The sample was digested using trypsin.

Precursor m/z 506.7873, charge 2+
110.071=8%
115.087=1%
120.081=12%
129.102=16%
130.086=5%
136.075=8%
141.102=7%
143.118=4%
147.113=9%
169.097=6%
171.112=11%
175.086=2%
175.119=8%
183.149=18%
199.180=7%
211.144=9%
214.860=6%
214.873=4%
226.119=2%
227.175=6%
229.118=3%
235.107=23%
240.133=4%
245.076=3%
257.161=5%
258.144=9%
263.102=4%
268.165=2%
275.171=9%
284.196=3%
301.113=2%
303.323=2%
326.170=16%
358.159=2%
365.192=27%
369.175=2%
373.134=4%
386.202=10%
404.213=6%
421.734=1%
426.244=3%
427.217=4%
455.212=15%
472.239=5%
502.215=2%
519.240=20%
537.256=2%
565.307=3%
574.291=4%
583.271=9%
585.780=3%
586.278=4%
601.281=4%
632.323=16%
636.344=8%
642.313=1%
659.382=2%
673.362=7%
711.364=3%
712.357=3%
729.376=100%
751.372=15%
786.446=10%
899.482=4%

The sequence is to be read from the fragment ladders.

With a charge of 2+, the precursor at m/z 506.7873 amounts to 1011.560 Da as a neutral molecule.

The y ions, taken from the C-terminus, build up from water plus a proton (19.018):
y1 147.113: +128.095 = K
y2 275.171: +128.058 = Q
y3 404.213: +129.042 = E
y4 519.240: +115.027 = D
y5 632.323: +113.083 = L/I
y6 729.376: +97.053 = P
y8 899.482: +170.106 = tentatively A + V, or G + L/I, order unknown
How far from the last y ion to MH+? 113.09 = L/I

In the b series, reading runs from the N-terminus and begins at a proton (1.007):
b2 171.112: +170.105 = tentatively A + V, or G + L/I, order unknown
b3 284.196: +113.084 = L/I

Given the precursor mass, the b ion at 171.112 and the y ion at 899.482 break bonds that are 57.02 apart: G

The sequence assigned to this spectrum is LGIPLDEQK, and its computed mass is 1011.560 Da. Note that the steps do not separate L from I.

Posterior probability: 99%
Annotation: 147.113 (y1), 275.171 (y2), 404.213 (y3), 519.240 (y4), 632.323 (y5), 729.376 (y6), 365.192 (y6^2), 421.734 (y7^2), 899.482 (y8), 171.112 (b2), 284.196 (b3), 129.102 (y1-18), 130.086 (y1-17), 257.161 (y2-18), 258.144 (y2-17), 386.202 (y3-18), 502.215 (y4-17), 711.364 (y6-18), 712.357 (y6-17), 143.118 (a2), 183.149 (internal-IP-28), 211.144 (internal-IP), 229.118 (internal-LD), 245.076 (internal-DE), 268.165 (internal-GIP), 326.170 (internal-PLD), 358.159 (internal-LDE), 373.134 (internal-DEQ), 455.212 (internal-PLDE), 583.271 (internal-PLDEQ)